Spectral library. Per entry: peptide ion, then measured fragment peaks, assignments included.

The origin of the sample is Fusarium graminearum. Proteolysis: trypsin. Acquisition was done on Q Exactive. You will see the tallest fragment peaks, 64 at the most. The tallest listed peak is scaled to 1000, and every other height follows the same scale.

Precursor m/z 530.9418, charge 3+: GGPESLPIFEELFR
[840.43,1000][y6] [693.36,994][y5] [120.08,953][F immonium]
[564.32,663][y4] [435.27,329][y3] [227.10,289][int. PE]
[175.12,284][y1] [541.26,250][b6] [523.26,236][b6-H2O]
[322.19,199][y2] [210.03,197] [133.09,191]
[183.15,176] [169.09,161] [277.12,160][int. FE]
[123.08,144] [953.51,138][y7] [638.32,134][b7]
[513.27,130][a6] [227.13,116] [120.09,110]
[620.30,110][b7-H2O] [409.21,110] [675.36,108]
[202.22,100] [195.10,100] [1463.44,99]
[153.09,97] [139.08,97] [1576.30,95]
[478.23,94] [562.26,91] [259.09,90][int. EE]
[506.23,89] [723.41,86] [524.27,82][int. PESLP]
[137.10,80] [284.13,80][int. GPE] [341.15,78][b4]
[177.13,74] [141.09,73] [191.11,72]
[183.10,71] [319.19,70] [165.09,70]
[208.98,63] [120.07,61] [152.38,61]
[375.49,61] [236.62,60] [239.50,60]
[151.11,59] [135.08,58] [155.11,57]
[119.09,56] [171.12,56] [149.10,54]
[151.08,53] [115.08,47] [166.18,47]
[118.12,43] [121.10,39] [113.06,36]
ID confidence: 0.99

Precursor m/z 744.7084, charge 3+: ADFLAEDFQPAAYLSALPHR
[1195.66,1000][y11] [346.16,573] [680.39,447][y6]
[159.09,431] [334.14,380][b3] [409.23,377][y3]
[793.47,275][y7] [1437.71,260] [956.53,253][y8]
[199.11,243] [249.11,223] [1027.57,214][y9]
[316.11,171][int. AED] [171.11,143] [593.36,129][y5]
[235.11,122][int. AY] [522.32,118][y4] [155.08,113]
[263.10,109][int. DF] [1324.63,105] [233.17,102][int. FL-CO]
[175.12,100][y1] [1098.61,98][y10] [447.22,93][b4]
[276.14,92][int. FQ] [328.15,88] [240.13,84][int. PAA]
[598.34,82][y11(2+)] [187.07,82][b2] [254.15,82]
[435.19,78] [653.36,71][y12-H2O(2+)] [477.20,69]
[1095.55,68] [653.87,66] [705.35,65]
[463.18,63][int. AEDF] [392.21,63][y3-NH3] [1323.71,62][y12]
[261.16,60][int. FL] [169.10,58][int. PA] [391.16,57][int. DFQ]
[419.23,57][a4] [401.22,54] [982.46,54]
[819.40,53] [812.40,52] [1409.71,52]
[201.09,51][int. AE] [231.10,51] [518.27,50][b5]
[591.24,49] [374.13,49] [376.19,48][int. DFL]
[245.08,47][int. ED] [1071.47,47] [403.20,44][int. PAAY]
[226.16,44] [306.15,44][a3] [1037.45,43][b9]
[169.13,42] [1267.62,41] [259.09,40]
[662.81,40]
ID confidence: 0.99